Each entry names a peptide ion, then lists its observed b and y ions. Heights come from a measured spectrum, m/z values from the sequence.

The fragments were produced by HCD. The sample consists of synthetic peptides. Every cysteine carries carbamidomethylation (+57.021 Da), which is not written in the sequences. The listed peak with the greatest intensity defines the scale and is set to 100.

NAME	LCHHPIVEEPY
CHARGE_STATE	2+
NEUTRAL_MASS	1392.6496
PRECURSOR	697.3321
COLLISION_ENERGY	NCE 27
Product m/z	relative abundance	Ion
1280.57	1	y10
1120.54	2	y9
1115.53	67	b9
986.49	16	b8
983.48	1	y8
857.45	15	b7
846.42	2	y7
758.38	9	b6
645.29	2	b5
640.79	1	y10++
636.29	1	y5
606.80	12	b10++
558.27	14	b9++
548.24	20	b4
537.22	1	y4
493.75	8	b8++
429.23	4	b7++
411.18	3	b3
408.18	3	y3
379.69	2	b6++
279.13	100	y2
274.12	1	b2
182.08	6	y1
$$$$

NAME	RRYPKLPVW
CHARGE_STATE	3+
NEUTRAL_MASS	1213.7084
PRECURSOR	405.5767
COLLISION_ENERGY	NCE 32
Product m/z	relative abundance	Ion
814.50	7	b6
701.42	10	b5
573.33	13	b4
505.82	65	b8++
456.28	72	b7++
407.76	55	b6++
370.23	8	y6++
351.21	54	b5++
304.17	8	y2
205.10	100	y1
$$$$

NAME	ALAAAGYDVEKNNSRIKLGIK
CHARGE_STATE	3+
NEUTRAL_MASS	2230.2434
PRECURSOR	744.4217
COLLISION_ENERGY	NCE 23
Product m/z	relative abundance	Ion
1080.61	2	y20++
1043.08	7	b20++
1024.07	79	y19++
988.55	46	y18++
986.53	1	b19++
961.46	2	b10
953.03	75	y17++
917.51	100	y16++
889.00	22	y15++
807.47	18	y14++
749.96	12	y13++
700.42	5	y12++
635.90	5	y11++
618.32	2	b7
571.85	2	y10++
455.26	4	b6
430.30	2	y4
398.24	17	b5
327.20	27	b4
317.22	1	y3
256.17	42	b3
185.13	34	b2
147.11	5	y1
$$$$

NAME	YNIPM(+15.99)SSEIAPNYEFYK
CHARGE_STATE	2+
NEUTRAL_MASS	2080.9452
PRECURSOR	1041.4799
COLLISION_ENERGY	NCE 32
Product m/z	relative abundance	Ion
1691.76	13	y14
1594.71	3	y13
1447.67	20	y12
1360.64	9	y11
1273.61	9	y10
1144.57	17	y9
1122.51	2	b10
1051.48	2	b9
1031.48	47	y8
960.45	74	y7
938.39	2	b8
902.93	4	y15++
863.39	4	y6
846.38	50	y14++
809.35	1	b7
749.35	6	y5
722.32	5	b6
635.29	2	b5
586.29	9	y4
516.25	1	y8++
488.25	2	b4
457.24	16	y3
391.20	5	b3
310.18	13	y2
278.11	100	b2
147.11	6	y1
$$$$

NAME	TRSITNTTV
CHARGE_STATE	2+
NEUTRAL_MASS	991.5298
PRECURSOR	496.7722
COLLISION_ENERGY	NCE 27
Product m/z	relative abundance	Ion
875.46	44	b8
774.41	100	b7
673.36	56	b6
559.32	26	b5
535.27	2	y5
458.27	20	b4
438.23	7	b8++
434.22	2	y4
387.71	29	b7++
345.19	1	b3
337.19	4	b6++
320.18	6	y3
280.16	2	b5++
258.16	4	b2
219.13	67	y2
118.09	27	y1
$$$$

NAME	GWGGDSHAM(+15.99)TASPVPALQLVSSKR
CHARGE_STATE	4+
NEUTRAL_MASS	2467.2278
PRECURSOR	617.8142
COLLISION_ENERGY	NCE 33
Product m/z	relative abundance	Ion
1370.58	1	b14
1294.78	2	y12
1197.73	1	y11
1098.66	53	y10
1001.61	7	y9
930.57	11	y8
915.34	2	b9
886.49	2	y17++
817.49	23	y7
742.38	23	y22+++
723.38	4	y21+++
689.43	25	y6
666.03	3	y19+++
647.90	6	y12++
637.02	1	y18+++
587.73	1	b12++
576.35	25	y5
549.84	100	y10++
501.31	3	y9++
477.28	15	y4
465.79	9	y8++
458.17	2	b9++
409.25	4	y7++
390.25	5	y3
345.22	2	y6++
303.21	1	y2
301.13	2	b3
288.68	1	y5++
244.11	58	b2
175.12	7	y1
$$$$

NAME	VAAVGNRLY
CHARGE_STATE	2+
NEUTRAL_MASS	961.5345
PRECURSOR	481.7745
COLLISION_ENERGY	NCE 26
Product m/z	relative abundance	Ion
863.47	28	y8
792.44	91	y7
781.47	5	b8
721.40	44	y6
668.38	3	b7
622.33	100	y5
565.31	7	y4
451.27	1	y3
432.24	3	y8++
398.24	1	b5
396.72	10	y7++
391.24	2	b8++
361.20	6	y6++
341.22	8	b4
334.70	4	b7++
295.17	1	y2
242.15	45	b3
182.08	6	y1
171.11	58	b2
$$$$